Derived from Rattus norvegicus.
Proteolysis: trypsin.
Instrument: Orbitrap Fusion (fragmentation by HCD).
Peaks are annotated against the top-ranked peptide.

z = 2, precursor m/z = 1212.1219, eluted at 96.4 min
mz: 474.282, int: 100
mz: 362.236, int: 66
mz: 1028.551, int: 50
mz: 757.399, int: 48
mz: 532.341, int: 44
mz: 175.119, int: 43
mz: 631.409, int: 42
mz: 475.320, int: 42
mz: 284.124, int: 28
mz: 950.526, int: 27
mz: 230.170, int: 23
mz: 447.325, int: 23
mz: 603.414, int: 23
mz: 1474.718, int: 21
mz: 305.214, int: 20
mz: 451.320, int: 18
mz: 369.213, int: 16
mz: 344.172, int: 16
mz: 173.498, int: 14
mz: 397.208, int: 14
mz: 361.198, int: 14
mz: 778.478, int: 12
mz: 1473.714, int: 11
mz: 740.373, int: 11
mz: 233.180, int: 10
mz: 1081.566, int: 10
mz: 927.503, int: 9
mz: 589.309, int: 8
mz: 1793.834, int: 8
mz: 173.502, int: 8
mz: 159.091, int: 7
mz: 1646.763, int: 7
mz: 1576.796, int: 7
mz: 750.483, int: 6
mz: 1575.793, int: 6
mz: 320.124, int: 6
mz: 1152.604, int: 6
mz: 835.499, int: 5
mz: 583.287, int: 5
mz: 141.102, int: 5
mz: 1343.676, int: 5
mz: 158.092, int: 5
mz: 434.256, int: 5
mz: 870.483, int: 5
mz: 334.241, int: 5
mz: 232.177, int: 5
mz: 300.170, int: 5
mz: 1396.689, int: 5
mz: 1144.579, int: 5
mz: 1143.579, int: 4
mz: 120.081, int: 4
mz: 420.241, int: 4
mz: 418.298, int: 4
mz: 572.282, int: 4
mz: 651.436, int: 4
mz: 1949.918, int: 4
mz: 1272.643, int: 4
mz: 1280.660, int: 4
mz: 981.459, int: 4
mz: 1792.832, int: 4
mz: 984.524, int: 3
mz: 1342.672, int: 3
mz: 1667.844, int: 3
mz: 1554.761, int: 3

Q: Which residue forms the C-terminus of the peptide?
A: It is arginine (R).

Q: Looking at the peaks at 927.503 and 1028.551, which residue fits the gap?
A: The distance between the peaks is 101.048, which fits the residue mass of threonine (T), 101.048.

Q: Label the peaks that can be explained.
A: {"175.119": "y(1) +R", "361.198": "y(2) +W", "474.282": "y(3) +I", "589.309": "y(4) +D", "757.399": "y(6) +PA", "870.483": "y(7) +I", "927.503": "y(8) +G", "1028.551": "y(9) +T", "1143.579": "y(10) +D", "1342.672": "y(12) +AQ", "1473.714": "y(13) +M", "1792.832": "y(16) +FGD", "362.236": "b(1) +(tmtpro)-G", "475.320": "b(2) +I", "532.341": "b(3) +G", "631.409": "b(4) +V", "778.478": "b(5) +F", "835.499": "b(6) +G", "950.526": "b(7) +D", "1081.566": "b(8) +M", "1152.604": "b(9) +A", "1280.660": "b(10) +Q", "158.092": "y(1)-NH3", "344.172": "y(2)-NH3", "740.373": "y(6)-NH3", "334.241": "a(1)", "447.325": "a(2)", "603.414": "a(4)", "750.483": "a(5)", "284.124": "PAD internal", "300.170": "IW internal", "320.124": "FGD internal", "369.213": "TGIP internal", "397.208": "IPAD internal", "583.287": "PADIW internal", "120.081": "imm(F)", "159.091": "imm(W)", "305.214": "intact tag", "1144.579": "y(10) M+1", "1343.676": "y(12) M+1"}

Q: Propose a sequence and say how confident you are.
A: (tmtpro)-GIGVFGDMAQDTGIPADIWR
How sure: secure
Not ruled out: none close

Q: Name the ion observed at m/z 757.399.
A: The m/z 757.399 peak is y(6), meaning the last 6 residues (PADIWR), charge 1+.